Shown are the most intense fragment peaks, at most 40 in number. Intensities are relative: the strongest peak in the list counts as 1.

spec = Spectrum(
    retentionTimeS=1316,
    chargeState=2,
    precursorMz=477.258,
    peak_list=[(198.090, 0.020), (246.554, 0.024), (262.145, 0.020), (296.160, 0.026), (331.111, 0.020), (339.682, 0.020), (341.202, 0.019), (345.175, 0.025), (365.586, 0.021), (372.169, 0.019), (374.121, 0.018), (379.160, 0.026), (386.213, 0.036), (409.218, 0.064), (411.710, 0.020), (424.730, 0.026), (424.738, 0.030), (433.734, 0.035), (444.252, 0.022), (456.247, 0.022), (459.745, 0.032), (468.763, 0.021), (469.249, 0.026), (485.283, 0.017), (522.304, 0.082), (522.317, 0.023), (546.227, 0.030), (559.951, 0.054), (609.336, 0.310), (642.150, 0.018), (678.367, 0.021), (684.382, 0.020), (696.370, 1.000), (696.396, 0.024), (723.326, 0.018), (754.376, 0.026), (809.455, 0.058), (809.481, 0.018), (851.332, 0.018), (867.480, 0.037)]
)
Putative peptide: SGISSIRSF
Estimated confidence: near certain
Modified residues: none | Matched intensity: 70% | From protein: Dolichyl-diphosphooligosaccharide--protein glycosyltransferase subunit 1 (Rpn1, Q91YQ5) | Protein positions: 273-281 | Organism: Mus musculus | Observed mass: 952.501 Da
Explained peaks: y6-H2O²⁺ (339.682) | b4 (345.175) | y3 (409.218) | y8-H2O²⁺ (424.738) | y8²⁺ (433.734) | y4 (522.304) | y5 (609.336) | y6-H2O (678.367) | y6 (696.370) | y7 (809.455)

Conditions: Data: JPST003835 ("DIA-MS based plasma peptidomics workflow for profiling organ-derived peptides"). Source species: Mus musculus. Sample conditions: material: plasma; extract: endogenous peptide extract. The peptides were not produced by a protease digestion step. Spectra were acquired on timsTOF HT.